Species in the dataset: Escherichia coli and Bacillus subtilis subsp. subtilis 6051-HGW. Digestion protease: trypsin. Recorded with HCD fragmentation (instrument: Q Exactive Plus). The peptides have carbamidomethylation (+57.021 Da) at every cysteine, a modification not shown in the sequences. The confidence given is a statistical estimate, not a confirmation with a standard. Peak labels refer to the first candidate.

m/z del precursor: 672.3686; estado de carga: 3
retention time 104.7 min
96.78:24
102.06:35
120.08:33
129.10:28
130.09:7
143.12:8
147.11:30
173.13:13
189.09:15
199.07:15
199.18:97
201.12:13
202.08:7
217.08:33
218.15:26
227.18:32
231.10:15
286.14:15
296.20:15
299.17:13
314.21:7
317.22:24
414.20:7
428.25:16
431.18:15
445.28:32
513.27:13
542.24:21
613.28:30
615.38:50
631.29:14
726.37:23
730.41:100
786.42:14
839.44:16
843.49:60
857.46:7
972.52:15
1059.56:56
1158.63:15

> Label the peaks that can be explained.
147.11 -> y1 +K | 218.15 -> y2 +A | 317.22 -> y3 +V | 445.28 -> y4 +Q | 615.38 -> y6 +GI | 730.41 -> y7 +D | 843.49 -> y8 +L | 972.52 -> y9 +E | 1059.56 -> y10 +S | 1158.63 -> y11 +V | 227.18 -> b2 +LI | 314.21 -> b3 +S | 786.42 -> b7 | 857.46 -> b8 +A | 129.10 -> y1-H2O | 130.09 -> y1-NH3 | 201.12 -> y2-NH3 | 428.25 -> y4-NH3 | 296.20 -> b3-H2O | 839.44 -> b8-H2O | 199.18 -> a2 | 189.09 -> internal SE-CO | 199.07 -> internal SE-H2O | 217.08 -> internal SE | 231.10 -> internal TE | 286.14 -> internal LDG | 299.17 -> internal GIQ | 414.20 -> internal DGIQ | 431.18 -> internal TEEA | 102.06 -> E immonium

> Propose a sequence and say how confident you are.
* LISITEEAVSELDGIQVAK (high, 99%)

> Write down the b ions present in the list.
b2, b3, b7 and b8.

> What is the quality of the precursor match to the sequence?
The calculated m/z comes out at 672.3684, for an error of +0.3 ppm.